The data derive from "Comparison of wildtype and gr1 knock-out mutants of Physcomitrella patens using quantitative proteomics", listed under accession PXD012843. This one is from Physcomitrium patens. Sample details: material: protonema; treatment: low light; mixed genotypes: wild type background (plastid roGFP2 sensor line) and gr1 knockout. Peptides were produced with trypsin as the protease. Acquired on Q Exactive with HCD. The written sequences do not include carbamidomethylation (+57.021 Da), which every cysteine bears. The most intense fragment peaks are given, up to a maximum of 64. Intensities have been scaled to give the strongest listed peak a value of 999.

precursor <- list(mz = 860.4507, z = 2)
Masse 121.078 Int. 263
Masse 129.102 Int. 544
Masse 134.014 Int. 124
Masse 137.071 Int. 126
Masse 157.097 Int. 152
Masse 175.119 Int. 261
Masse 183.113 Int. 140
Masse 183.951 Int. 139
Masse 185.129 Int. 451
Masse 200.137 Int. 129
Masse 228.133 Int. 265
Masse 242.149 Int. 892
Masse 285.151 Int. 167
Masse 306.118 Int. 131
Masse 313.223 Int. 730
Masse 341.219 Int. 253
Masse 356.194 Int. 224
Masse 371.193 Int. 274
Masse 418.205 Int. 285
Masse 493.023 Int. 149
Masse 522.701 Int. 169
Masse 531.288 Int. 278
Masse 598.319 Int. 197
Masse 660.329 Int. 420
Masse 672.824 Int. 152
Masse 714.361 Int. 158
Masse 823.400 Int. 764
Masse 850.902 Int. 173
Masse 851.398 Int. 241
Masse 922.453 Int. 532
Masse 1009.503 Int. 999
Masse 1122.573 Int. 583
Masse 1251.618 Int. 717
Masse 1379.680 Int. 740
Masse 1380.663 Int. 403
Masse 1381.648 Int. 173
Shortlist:
- LAGVQELSVYEINER	99%
Molecular formula: C75H122N20O26
Precursor error: +1.7 ppm
Cleavages seen: 12 of 14
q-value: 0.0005
Order taken from the database: L1-A2, N13-E14
Peak labels:
175.119  y1 +R
418.205  y3 +NE
531.288  y4 +I
660.329  y5 +E
823.400  y6 +Y
922.453  y7 +V
1009.503  y8 +S
1122.573  y9 +L
1251.618  y10 +E
1379.680  y11 +Q
185.129  b2 +LA
242.149  b3 +G
341.219  b4 +V
598.319  b6 +QE
313.223  a4
129.102  int(GV-CO)
157.097  int(GV)
200.137  int(VQ-CO)
228.133  int(VQ)
356.194  int(AGVQ)
371.193  int(QEL)